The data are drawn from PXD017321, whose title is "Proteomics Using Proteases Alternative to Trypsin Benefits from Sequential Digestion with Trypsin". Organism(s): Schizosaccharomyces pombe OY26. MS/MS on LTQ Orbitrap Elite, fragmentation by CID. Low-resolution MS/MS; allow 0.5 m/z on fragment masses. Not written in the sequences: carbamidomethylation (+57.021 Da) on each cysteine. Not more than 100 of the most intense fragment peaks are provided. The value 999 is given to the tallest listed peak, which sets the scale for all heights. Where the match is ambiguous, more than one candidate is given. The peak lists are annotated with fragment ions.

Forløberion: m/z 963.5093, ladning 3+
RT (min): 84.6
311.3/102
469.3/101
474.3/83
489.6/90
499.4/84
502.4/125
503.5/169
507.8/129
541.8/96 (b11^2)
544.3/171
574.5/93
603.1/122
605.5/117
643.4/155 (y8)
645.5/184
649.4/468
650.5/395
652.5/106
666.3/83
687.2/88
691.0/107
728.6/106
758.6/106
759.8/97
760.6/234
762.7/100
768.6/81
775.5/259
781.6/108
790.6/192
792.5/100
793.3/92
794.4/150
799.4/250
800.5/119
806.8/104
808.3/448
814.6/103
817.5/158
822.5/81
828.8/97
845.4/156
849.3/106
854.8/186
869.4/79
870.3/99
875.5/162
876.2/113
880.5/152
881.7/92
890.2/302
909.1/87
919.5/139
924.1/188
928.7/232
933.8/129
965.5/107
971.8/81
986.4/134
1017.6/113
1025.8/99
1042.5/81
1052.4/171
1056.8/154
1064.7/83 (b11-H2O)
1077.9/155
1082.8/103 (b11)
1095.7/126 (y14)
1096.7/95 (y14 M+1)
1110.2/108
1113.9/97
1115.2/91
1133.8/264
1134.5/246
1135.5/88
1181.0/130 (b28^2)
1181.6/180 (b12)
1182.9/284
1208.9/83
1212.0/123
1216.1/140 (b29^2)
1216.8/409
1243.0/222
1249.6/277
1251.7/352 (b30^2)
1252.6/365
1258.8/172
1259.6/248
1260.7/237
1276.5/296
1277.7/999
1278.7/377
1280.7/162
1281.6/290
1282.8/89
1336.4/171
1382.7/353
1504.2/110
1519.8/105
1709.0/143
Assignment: LIAAGNEKLATVPTGGAASAAPAAAAGGAAPAAE
Estimated probability: 0.90
Molecular formula: C124H206N36O43 | Theoretical neutral mass: 2887.5039 Da | Intensity explained: 9% | Cleavages seen: 7 of 33 | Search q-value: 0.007 | Protein match: Large ribosomal subunit protein P2A (rpp201, P08094) | Species: Schizosaccharomyces pombe